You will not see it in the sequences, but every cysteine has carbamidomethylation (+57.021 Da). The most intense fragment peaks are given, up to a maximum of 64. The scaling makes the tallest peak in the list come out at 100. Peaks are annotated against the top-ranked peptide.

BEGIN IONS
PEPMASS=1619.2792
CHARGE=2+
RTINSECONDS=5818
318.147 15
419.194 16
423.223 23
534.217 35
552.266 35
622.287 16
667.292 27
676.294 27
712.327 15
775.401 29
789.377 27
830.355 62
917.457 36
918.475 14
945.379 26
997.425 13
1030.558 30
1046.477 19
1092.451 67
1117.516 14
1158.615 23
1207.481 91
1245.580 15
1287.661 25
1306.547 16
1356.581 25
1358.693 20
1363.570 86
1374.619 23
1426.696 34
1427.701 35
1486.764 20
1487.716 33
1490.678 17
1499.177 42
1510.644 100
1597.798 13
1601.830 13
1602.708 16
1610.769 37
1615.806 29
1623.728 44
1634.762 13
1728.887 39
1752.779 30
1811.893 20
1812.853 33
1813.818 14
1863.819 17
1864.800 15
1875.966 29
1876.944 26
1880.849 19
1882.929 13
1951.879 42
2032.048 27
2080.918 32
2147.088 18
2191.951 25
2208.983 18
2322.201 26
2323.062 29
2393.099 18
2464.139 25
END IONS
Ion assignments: [(712.327, "y6"), (1426.696, "y13"), (997.425, "b9"), (1356.581, "b12 +MLD"), (1610.769, "precursor-NH3++"), (1427.701, "y13 iso1")]
Best hit: SADLEHDQTMLDKLVDGLATSWVNSSNYK
Match confidence: toss-up, 60%
Next best: PYLGVEDALSIRSVGSHRNHSYSHSHGM(ox)K - long shot, 10%
More than one peptide fits the precursor and some of the fragments.
Neutral mass: 3236.544 Da

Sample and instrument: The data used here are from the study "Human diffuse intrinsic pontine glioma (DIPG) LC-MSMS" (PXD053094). Source organism: Homo sapiens. The sample: material: anti-Flag immunoprecipitate from whole-cell lysate; extract: Flag affinity pull-down, SDS-PAGE gel bands. Proteins were proteolysed with trypsin. Instrument: Q Exactive HF; fragmentation: HCD.